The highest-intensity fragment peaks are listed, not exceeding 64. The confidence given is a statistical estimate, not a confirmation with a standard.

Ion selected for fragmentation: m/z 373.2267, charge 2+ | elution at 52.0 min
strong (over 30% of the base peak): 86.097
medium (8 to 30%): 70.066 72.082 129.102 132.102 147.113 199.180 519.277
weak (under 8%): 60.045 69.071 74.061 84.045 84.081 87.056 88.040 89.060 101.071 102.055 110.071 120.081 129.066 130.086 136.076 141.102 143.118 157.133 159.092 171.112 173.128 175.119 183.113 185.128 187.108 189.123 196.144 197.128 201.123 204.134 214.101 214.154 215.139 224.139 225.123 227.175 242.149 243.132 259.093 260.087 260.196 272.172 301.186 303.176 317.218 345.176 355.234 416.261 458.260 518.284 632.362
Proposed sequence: LLSDGLK (0.45); or IISDGLK (0.20); or ILSDGLK (0.20)
Interpreted peaks (first sequence): imm(S) (60.045), imm(K-17) (84.081), imm(L/I) (86.097), imm(D) (88.040), y1-18 (129.102), y1-17 (130.086), internal GL-28 (143.118), y1 (147.113), internal GL (171.112), internal LS-28 (173.128), internal LS-18 (183.113), a2 (199.180), internal LS (201.123), b2 (227.175), internal SDG (260.087), y2 (260.196), y3 (317.218), y5 (519.277), y6 (632.362)

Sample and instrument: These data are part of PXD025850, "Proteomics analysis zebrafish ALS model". The material is from Danio rerio. Recorded for this sample: material: whole larvae; time: 6 days post fertilization. The proteins had been digested by trypsin. The mass spectrometer was Q Exactive.